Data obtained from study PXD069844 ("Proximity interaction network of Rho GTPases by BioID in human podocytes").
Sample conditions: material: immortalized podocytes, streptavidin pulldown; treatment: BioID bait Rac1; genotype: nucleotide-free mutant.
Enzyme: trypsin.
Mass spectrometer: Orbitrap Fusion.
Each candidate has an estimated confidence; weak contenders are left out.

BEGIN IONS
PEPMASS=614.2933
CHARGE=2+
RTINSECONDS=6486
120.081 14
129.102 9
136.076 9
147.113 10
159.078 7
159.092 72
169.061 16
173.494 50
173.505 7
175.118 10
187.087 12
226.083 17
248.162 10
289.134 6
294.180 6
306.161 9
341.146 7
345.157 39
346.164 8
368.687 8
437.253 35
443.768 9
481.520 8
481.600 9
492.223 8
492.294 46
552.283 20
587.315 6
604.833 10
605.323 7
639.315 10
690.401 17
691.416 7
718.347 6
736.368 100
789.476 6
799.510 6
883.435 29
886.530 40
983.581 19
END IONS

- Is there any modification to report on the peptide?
  Yes, modified as follows: deamidation on N7.

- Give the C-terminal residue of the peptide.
  Arginine, i.e. R.

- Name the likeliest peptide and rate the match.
  TGWFPSN(deam)YVR
Confidence in the match: firm, 99%

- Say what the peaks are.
  imm(F) 120.081 | imm(Y) 136.076 | b2+ 159.078 | imm(W) 159.092 | y1+ 175.118 | b3+ 345.157 | y6++ 368.687 | y3+ 437.253 | b4+ 492.223 | y4+ 552.283 | y5+ 639.315 | y6-H2O+ 718.347 | y6+ 736.368 | y7+ 883.435

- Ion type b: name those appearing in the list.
  b2, b3 and b4.

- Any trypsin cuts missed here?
  None were missed.